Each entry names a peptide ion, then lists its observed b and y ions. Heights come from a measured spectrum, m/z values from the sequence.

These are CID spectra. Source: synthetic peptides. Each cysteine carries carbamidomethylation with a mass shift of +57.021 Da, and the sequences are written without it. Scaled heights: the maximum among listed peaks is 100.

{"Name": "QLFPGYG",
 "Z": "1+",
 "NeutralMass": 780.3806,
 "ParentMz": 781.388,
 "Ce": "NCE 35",
 "peaks": [[239.103, 3, "y2+"], [242.150, 1, "b2+"], [296.124, 1, "y3+"], [389.218, 10, "b3+"], [393.177, 100, "y4+"], [540.245, 25, "y5+"], [543.293, 2, "b5+"], [706.356, 26, "b6+"]]}

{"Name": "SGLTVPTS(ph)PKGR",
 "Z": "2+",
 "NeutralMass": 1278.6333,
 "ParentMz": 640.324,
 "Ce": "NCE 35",
 "peaks": [[232.140, 3, "y2+"], [258.145, 4, "b3+"], [359.193, 6, "b4+"], [360.235, 2, "y3+"], [363.171, 1, "y6++"], [411.697, 30, "y7++"], [457.288, 18, "y4+"], [458.261, 16, "b5+"], [461.231, 13, "y8++"], [511.755, 11, "y9++"], [524.757, 2, "b10++"], [553.268, 8, "b11++"], [555.314, 4, "b6+"], [568.297, 12, "y10++"], [596.808, 6, "y11++"], [624.286, 3, "y5+"], [725.334, 10, "y6+"], [822.387, 100, "y7+"], [823.360, 29, "b8+"], [921.455, 6, "y8+"], [1022.503, 3, "y9+"], [1105.529, 2, "b11+"]]}

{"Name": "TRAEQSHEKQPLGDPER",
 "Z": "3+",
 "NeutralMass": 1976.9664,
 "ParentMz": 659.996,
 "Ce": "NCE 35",
 "peaks": [[258.156, 2, "b2+"], [392.203, 2, "y7++"], [401.214, 73, "y3+"], [405.696, 3, "b7++"], [456.233, 2, "y8++"], [458.236, 5, "b4+"], [470.218, 10, "b8++"], [516.241, 2, "y4+"], [520.280, 4, "y9++"], [534.265, 21, "b9++"], [573.263, 5, "y5+"], [584.801, 2, "y10++"], [586.294, 3, "b5+"], [598.294, 39, "b10++"], [646.821, 3, "b11++"], [673.326, 2, "b6+"], [686.347, 3, "y6+"], [696.847, 2, "y12++"], [703.363, 6, "b12++"], [731.873, 2, "b13++"], [760.876, 2, "y13++"], [783.400, 60, "y7+"], [789.387, 100, "b14++"], [810.385, 8, "b7+"], [860.916, 2, "y15++"], [902.435, 6, "b16++"], [911.458, 10, "y8+"], [939.428, 9, "b8+"], [1039.553, 4, "y9+"], [1067.523, 5, "b9+"], [1195.581, 4, "b10+"]]}

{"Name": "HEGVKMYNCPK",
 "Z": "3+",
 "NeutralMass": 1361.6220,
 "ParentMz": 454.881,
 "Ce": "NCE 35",
 "peaks": [[147.113, 2, "y1+"], [244.166, 9, "y2+"], [267.109, 45, "b2+"], [276.150, 3, "b5++"], [324.130, 8, "b3+"], [341.155, 34, "y5++"], [341.671, 10, "b6++"], [404.196, 15, "y3+"], [406.675, 41, "y6++"], [423.199, 69, "b4+"], [470.723, 15, "y7++"], [518.239, 54, "y4+"], [520.257, 5, "y8++"], [548.768, 60, "y9++"], [551.294, 53, "b5+"], [560.239, 11, "b9++"], [608.766, 8, "b10++"], [613.289, 55, "y10++"], [681.302, 100, "y5+"], [682.334, 32, "b6+"], [812.343, 47, "y6+"], [940.438, 2, "y7+"]]}

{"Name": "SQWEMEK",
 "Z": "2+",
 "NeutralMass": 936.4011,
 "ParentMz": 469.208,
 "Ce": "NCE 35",
 "peaks": [[216.098, 32, "b2+"], [276.155, 2, "y2+"], [361.663, 3, "y5++"], [402.177, 4, "b3+"], [407.196, 4, "y3+"], [425.692, 3, "y6++"], [531.220, 2, "b4+"], [536.238, 8, "y4+"], [662.260, 1, "b5+"], [722.318, 100, "y5+"], [791.303, 3, "b6+"]]}

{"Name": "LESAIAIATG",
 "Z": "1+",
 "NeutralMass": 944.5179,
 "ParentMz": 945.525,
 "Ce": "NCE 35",
 "peaks": [[401.203, 2, "b4+"], [432.245, 1, "y5+"], [514.287, 7, "b5+"], [545.329, 1, "y6+"], [585.324, 33, "b6+"], [698.408, 57, "b7+"], [703.398, 2, "y8+"], [769.445, 57, "b8+"], [832.441, 1, "y9+"], [870.493, 100, "b9+"]]}

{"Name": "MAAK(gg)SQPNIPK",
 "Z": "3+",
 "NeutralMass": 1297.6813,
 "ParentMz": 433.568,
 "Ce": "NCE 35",
 "peaks": [[147.113, 2, "y1+"], [203.085, 10, "b2+"], [236.150, 2, "y4++"], [244.166, 15, "y2+"], [258.634, 4, "b4++"], [274.122, 5, "b3+"], [284.676, 35, "y5++"], [302.150, 4, "b5++"], [348.706, 27, "y6++"], [357.250, 49, "y3+"], [366.179, 53, "b6++"], [392.222, 7, "y7++"], [414.705, 73, "b7++"], [471.293, 9, "y4+"], [513.291, 7, "y8++"], [516.260, 10, "b4+"], [528.269, 31, "b9++"], [548.809, 44, "y9++"], [568.345, 100, "y5+"], [576.795, 12, "b10++"], [584.328, 71, "y10++"], [603.292, 3, "b5+"], [696.404, 1, "y6+"], [731.350, 10, "b6+"], [783.436, 3, "y7+"]]}

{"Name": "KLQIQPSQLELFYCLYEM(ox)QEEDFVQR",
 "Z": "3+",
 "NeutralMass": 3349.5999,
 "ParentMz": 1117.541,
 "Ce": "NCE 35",
 "peaks": [[370.245, 1, "b3+"], [402.246, 27, "y3+"], [483.329, 11, "b4+"], [549.314, 36, "y4+"], [599.264, 1, "y9++"], [611.388, 14, "b5+"], [639.874, 3, "b11++"], [664.341, 54, "y5+"], [713.409, 4, "b12++"], [745.317, 9, "y11++"], [793.384, 43, "y6+"], [795.472, 14, "b7+"], [801.859, 6, "y12++"], [874.956, 13, "b14++"], [881.874, 9, "y13++"], [922.427, 34, "y7+"], [923.531, 33, "b8+"], [931.498, 24, "b15++"], [963.406, 10, "y14++"], [1013.029, 30, "b16++"], [1036.615, 13, "b9+"], [1050.485, 26, "y8+"], [1077.551, 37, "b17++"], [1093.482, 6, "y16++"], [1151.068, 7, "b18++"], [1158.003, 3, "y17++"], [1165.658, 9, "b10+"], [1197.521, 47, "y9+"], [1215.098, 36, "b19++"], [1278.742, 16, "b11+"], [1279.619, 51, "b20++"], [1326.563, 47, "y10+"], [1344.140, 64, "b21++"], [1370.617, 29, "y21++"], [1401.654, 56, "b22++"], [1425.810, 19, "b12+"], [1434.646, 4, "y22++"], [1475.188, 73, "b23++"], [1489.626, 31, "y11+"], [1491.188, 16, "y23++"], [1524.722, 100, "b24++"], [1588.873, 64, "b13+"], [1602.710, 6, "y12+"], [1748.904, 6, "b14+"], [1762.741, 10, "y13+"], [1861.988, 6, "b15+"], [1925.804, 4, "y14+"]]}

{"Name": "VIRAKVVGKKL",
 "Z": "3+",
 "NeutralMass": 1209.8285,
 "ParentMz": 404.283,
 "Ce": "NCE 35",
 "peaks": [[132.102, 4, "y1+"], [185.134, 12, "b3++"], [213.160, 4, "b2+"], [260.197, 20, "y2+"], [272.694, 32, "y5++"], [284.700, 16, "b5++"], [322.229, 43, "y6++"], [334.234, 100, "b6++"], [383.769, 30, "b7++"], [386.276, 61, "y7++"], [388.292, 3, "y3+"], [421.795, 6, "y8++"], [440.298, 4, "b4+"], [445.313, 61, "y4+"], [476.327, 55, "b9++"], [499.845, 9, "y9++"], [540.374, 72, "b10++"], [544.382, 64, "y5+"], [556.387, 16, "y10++"], [568.393, 72, "b5+"], [643.450, 13, "y6+"], [667.461, 19, "b6+"], [766.530, 3, "b7+"]]}

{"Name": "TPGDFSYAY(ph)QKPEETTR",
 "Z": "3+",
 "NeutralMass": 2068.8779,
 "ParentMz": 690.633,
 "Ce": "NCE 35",
 "peaks": [[199.108, 2, "b2+"], [256.129, 2, "b3+"], [366.680, 11, "y6++"], [371.156, 11, "b4+"], [377.214, 5, "y3+"], [430.727, 6, "y7++"], [494.757, 2, "y8++"], [506.257, 15, "y4+"], [518.225, 5, "b5+"], [605.257, 6, "b6+"], [616.271, 9, "y9++"], [635.299, 3, "y5+"], [651.790, 24, "y10++"], [669.774, 8, "b11++"], [718.300, 3, "b12++"], [732.352, 73, "y6+"], [733.322, 62, "y11++"], [768.320, 6, "b7+"], [776.838, 41, "y12++"], [782.821, 3, "b13++"], [839.357, 5, "b8+"], [847.343, 3, "b14++"], [850.372, 55, "y13++"], [860.447, 6, "y7+"], [907.885, 18, "y14++"], [936.396, 100, "y15++"], [984.922, 12, "y16++"], [988.506, 2, "y8+"], [1082.387, 6, "b9+"], [1210.445, 9, "b10+"], [1231.535, 3, "y9+"], [1338.540, 2, "b11+"]]}

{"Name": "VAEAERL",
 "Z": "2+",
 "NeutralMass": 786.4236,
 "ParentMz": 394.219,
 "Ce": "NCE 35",
 "peaks": [[132.102, 37, "y1+"], [171.113, 39, "b2+"], [288.203, 5, "y2+"], [300.155, 18, "b3+"], [309.166, 13, "y5++"], [328.672, 21, "b6++"], [344.685, 3, "y6++"], [371.193, 37, "b4+"], [417.246, 11, "y3+"], [488.283, 37, "y4+"], [617.325, 100, "y5+"], [656.336, 13, "b6+"], [688.362, 16, "y6+"]]}

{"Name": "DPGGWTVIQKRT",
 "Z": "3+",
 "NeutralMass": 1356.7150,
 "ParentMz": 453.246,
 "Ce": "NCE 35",
 "peaks": [[213.087, 9, "b2+"], [270.108, 4, "b3+"], [323.206, 3, "y5++"], [327.130, 4, "b4+"], [372.740, 4, "y6++"], [404.262, 2, "y3+"], [423.264, 18, "y7++"], [513.209, 2, "b5+"], [516.303, 14, "y8++"], [532.320, 3, "y4+"], [544.814, 23, "y9++"], [573.325, 100, "y10++"], [614.257, 2, "b6+"], [619.836, 5, "b11++"], [621.851, 5, "y11++"], [645.404, 3, "y5+"], [713.325, 2, "b7+"]]}